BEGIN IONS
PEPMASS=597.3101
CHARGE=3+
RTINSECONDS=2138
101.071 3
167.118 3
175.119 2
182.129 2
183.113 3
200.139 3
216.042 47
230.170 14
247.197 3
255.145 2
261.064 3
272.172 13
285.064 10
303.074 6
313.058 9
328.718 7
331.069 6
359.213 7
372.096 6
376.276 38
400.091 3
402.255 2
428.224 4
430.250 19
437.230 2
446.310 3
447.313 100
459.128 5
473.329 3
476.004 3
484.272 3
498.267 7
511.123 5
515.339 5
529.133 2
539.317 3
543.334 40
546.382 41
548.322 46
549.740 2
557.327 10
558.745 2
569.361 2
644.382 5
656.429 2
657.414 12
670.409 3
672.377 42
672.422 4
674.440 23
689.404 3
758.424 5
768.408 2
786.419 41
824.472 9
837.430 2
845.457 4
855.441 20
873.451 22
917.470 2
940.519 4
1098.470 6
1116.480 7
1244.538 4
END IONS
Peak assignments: 101.07 (Imm-Q), 216.04 (Imm-Y(ph)), 230.17 (tag ion), 303.07 (int. SY(ph)-28), 313.06 (int. SY(ph)-18), 331.07 (int. SY(ph)), 359.21 (b1), 372.10 (int. Y(ph)Q), 376.28 (y1), 402.26 (a2), 430.25 (b2), 447.31 (y2), 459.13 (int. SY(ph)Q), 515.34 (a3), 543.33 (b3), 546.38 (y3), 644.38 (a4), 656.43 (y4-18), 657.41 (y4-17), 672.38 (b4), 674.44 (y4), 758.42 (a5), 768.41 (b5-18), 786.42 (b5), 845.46 (a6), 855.44 (b6-18), 873.45 (b6), 917.47 (y5), 1098.47 (b7-18), 1116.48 (b7), 1244.54 (b8)
Rank 1: (tmt)-EAIENSY(ph)QVAK(tmt) (firm)
Molecular formula: C70[13C]8H127N16[15N]2O27P; Share of listed intensity explained: 75%; Bond coverage: 10 of 10; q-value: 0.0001; Species: Mus musculus; Measured neutral mass: 1788.908 Da; Residues the ladder does not order: none

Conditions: Source species: Mus musculus. Experimental condition: strain: C57BL/6J; material: quadriceps muscle; extract: TiO2 phosphopeptide enrichment (acetyl-lysine flow-through); sex: male; mixed groups: young, aged, aged + Corylin, pooled reference. Proteins were digested with trypsin. Source instrument: Orbitrap Fusion Lumos.